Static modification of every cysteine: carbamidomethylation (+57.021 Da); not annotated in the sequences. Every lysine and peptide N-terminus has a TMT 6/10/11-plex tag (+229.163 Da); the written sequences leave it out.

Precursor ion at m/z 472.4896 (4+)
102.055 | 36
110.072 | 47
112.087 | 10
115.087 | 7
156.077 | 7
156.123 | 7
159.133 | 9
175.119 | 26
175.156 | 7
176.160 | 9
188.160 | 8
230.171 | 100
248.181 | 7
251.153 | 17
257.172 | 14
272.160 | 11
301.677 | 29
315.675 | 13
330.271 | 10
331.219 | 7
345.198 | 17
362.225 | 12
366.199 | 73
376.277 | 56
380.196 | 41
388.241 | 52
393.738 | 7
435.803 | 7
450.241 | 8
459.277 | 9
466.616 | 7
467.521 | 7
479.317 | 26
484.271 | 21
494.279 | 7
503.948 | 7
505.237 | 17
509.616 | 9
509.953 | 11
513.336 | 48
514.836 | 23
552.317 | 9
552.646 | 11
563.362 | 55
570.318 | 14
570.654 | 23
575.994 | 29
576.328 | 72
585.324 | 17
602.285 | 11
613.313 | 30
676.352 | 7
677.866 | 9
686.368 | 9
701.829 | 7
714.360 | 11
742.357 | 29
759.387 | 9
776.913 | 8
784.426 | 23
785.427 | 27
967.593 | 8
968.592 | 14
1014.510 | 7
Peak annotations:
y(1) +R	175.119
y(5)	505.237
y(6) +P	602.285
y(13)++	701.829
b(1) +T	331.219
b(2) +G	388.241
imm E	102.055
imm H	110.072
imm R-NH3	112.087
cleaved tag	230.171
Interpretation: TGPAGSEYRHPGASDR
Estimated probability: 0.90
Lower-ranked matches: none in contention
Mods: only the fixed ones
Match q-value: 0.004
Organism: Mus musculus
Observed mass: 1885.929 Da
Residues the ladder does not order: A4-H10, G12-D15

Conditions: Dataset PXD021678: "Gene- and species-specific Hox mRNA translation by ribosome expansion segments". Species of origin: Mus musculus. Sample conditions: strain: C3H/10T1/2; material: cell lysate; extract: 4xS1m aptamer RNA pulldown, RNase A eluate. The protease used was trypsin. Measured on LTQ Orbitrap Elite (HCD).